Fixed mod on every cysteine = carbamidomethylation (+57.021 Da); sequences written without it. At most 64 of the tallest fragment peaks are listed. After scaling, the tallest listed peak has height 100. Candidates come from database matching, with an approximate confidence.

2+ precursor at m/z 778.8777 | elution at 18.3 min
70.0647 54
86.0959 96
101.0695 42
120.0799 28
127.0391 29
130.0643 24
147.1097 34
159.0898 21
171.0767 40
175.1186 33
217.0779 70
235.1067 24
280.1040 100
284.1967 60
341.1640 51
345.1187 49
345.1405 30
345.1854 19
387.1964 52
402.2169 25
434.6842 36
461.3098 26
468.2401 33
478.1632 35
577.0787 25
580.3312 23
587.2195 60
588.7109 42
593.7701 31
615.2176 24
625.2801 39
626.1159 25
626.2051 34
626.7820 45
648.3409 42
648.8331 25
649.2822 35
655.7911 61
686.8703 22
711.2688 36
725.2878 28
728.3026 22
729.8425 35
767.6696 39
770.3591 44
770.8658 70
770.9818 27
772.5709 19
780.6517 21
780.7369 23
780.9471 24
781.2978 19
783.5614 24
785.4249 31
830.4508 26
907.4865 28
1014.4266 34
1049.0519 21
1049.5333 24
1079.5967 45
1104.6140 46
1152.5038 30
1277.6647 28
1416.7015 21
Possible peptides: {"CTTDHISAAGPWLK": "fairly confident, 90%"}
Chemical formula: C68H105N19O21S | Calculated mass: 1555.7453 Da | Explained intensity: 30% | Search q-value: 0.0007 | Protein: Aconitate hydratase, mitochondrial (ACO2, A0A9L0RDF4) | Position in protein: 623-636 | Species: Equus caballus | Neutral mass: 1555.741 Da | Residues the ladder does not order: C1-T2, T3-D4, S7-G10, P11-W12, L13-K14
Assigned peaks: 1079.5967 (y10); 648.3409 (y12++); 478.1632 (b4); 615.2176 (b5); 728.3026 (b6); 1014.4266 (b10); 649.2822 (b12++); 1277.6647 (y12-H2O); 345.1187 (b3-H2O); 434.6842 (b8-H2O++); 587.2195 (a5); 770.3591 (precursor-NH3++); 70.0647 (imm P); 86.0959 (imm L/I); 159.0898 (imm W); 770.8658 (precursor-NH3++ iso1)

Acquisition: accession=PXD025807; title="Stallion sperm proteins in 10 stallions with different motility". The biological material was derived from Equus caballus. Sample conditions: material: spermatozoa; method: reversed-phase UHPLC, positive ESI, Q-TOF, auto MS/MS, label-free. The proteins were cleaved with trypsin. Fragmentation was carried out by CID.